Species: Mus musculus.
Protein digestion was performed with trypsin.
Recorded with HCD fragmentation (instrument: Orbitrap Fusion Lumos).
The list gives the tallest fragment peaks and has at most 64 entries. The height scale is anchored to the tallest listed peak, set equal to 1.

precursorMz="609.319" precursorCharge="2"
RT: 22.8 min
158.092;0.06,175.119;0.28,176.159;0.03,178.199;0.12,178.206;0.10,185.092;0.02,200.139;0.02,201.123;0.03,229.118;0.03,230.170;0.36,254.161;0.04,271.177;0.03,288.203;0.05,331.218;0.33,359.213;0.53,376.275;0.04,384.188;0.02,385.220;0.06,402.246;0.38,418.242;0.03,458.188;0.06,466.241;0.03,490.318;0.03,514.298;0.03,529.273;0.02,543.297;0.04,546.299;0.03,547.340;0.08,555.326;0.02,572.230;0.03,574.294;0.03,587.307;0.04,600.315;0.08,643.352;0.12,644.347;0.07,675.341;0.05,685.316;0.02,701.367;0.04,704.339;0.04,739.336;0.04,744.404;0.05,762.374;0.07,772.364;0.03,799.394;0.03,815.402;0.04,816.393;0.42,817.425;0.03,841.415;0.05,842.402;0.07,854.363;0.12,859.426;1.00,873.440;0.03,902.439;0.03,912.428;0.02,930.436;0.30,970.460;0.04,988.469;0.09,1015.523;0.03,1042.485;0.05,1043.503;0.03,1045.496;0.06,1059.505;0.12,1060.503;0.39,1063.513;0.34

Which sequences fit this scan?
[TMT6plex]-EPSTGDNIR (prob. 99%)

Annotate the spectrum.
mz,ion
175.119,y1 +R
288.203,y2 +I
402.246,y3 +N
574.294,y5 +GD
675.341,y6 +T
762.374,y7 +S
859.426,y8 +P
359.213,b1 +[TMT6plex]-E
543.297,b3 +PS
644.347,b4 +T
701.367,b5 +G
816.393,b6 +D
930.436,b7 +N
158.092,y1-NH3
271.177,y2-NH3
385.220,y3-NH3
841.415,y8-H2O
842.402,y8-NH3
912.428,b7-H2O
331.218,a1
902.439,a7
600.315,precursor-H2O++
185.092,internal PS
458.188,internal PSTGD
572.230,internal PSTGDN
230.170,intact tag

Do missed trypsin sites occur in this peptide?
None were missed.

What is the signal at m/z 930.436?
At m/z 930.436: b7, corresponding to the first 7 residues (EPSTGDN), charge 1+.

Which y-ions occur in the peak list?
y1, y2, y3, y5, y6, y7 and y8.

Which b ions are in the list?
b1, b3, b4, b5, b6 and b7.